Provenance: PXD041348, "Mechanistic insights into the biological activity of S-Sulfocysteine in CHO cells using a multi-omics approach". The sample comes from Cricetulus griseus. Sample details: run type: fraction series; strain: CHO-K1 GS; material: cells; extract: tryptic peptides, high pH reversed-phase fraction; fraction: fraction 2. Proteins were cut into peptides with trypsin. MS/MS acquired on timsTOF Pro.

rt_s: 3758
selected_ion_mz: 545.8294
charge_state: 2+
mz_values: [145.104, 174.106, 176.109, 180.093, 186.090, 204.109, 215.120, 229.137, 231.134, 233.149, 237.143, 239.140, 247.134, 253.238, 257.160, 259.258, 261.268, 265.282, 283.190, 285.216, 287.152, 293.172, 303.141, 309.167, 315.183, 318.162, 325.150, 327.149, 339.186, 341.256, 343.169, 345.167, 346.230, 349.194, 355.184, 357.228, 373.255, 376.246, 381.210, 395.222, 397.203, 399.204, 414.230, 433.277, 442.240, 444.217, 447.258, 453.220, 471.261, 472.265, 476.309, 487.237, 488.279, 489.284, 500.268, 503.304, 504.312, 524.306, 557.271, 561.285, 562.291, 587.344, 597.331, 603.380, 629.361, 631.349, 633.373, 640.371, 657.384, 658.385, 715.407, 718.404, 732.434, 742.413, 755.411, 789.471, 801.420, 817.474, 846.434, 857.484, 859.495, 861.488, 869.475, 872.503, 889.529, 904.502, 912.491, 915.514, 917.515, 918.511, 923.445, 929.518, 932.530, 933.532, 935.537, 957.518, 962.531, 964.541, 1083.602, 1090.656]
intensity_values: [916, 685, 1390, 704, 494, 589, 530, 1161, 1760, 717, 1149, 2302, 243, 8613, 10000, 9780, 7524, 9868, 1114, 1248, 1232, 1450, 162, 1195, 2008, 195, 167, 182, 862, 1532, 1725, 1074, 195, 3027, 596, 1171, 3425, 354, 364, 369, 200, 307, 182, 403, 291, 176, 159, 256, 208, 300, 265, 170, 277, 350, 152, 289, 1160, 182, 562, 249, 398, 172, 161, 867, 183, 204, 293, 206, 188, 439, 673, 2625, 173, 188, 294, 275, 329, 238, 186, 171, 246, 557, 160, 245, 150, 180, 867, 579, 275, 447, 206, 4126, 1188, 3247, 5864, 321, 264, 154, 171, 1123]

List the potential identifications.
[+304.2071]-AGAVDVVR
Probability: 99%

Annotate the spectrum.
257.160 is y2-17 | 373.255 is y3 | 718.404 is b5 | 504.312 is b3 | 1090.656 is precursor | 603.380 is b4 | 715.407 is y7 | 658.385 is y6 | 433.277 is b2 | 376.246 is b1 | 488.279 is y4 | 476.309 is a3 | 817.474 is b6 | 471.261 is y4-17 | 640.371 is y6-18 | 587.344 is y5

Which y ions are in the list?
y3, y4, y5, y6 and y7.

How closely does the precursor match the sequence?
Using the theoretical m/z of 545.8306, one obtains an error of -2.2 ppm.